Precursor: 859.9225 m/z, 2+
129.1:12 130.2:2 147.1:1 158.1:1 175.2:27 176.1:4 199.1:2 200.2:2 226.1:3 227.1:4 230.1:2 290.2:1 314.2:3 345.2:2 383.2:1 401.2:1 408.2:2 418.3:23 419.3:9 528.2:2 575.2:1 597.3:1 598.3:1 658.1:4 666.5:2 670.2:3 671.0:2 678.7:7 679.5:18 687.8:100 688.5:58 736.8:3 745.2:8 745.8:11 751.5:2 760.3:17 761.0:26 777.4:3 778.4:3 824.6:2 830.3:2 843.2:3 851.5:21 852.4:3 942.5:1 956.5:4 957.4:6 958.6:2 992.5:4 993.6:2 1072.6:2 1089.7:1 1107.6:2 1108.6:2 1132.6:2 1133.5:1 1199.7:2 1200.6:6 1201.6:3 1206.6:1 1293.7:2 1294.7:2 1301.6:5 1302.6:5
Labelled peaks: 147.1 y1 | 992.5 y8 | 1107.6 y9 | 760.3 y13 2+ | 824.6 y14 2+ | 129.1 y1-H2O | 230.1 y2-H2O | 993.6 y8 M+1
Candidates:
1) AKPESVDAVREEC(+57.02)TK | 90%
Formula: C70H119N21O27S
Calculated mass: 1717.8305 Da
Precursor error: -0.0 ppm
Matched intensity: 9%
Organism: Mycolicibacterium smegmatis
Neutral mass: 1717.830 Da

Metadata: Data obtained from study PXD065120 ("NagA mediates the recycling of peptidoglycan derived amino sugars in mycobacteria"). Sample from Mycolicibacterium smegmatis. The sample: material: whole cells; medium: Middlebrook 7H9; time: mid-exponential phase (OD600 0.8); genotype: wild type. Cleavage enzyme: trypsin. The instrument was Orbitrap Fusion. Fragment tolerance: 0.5 m/z.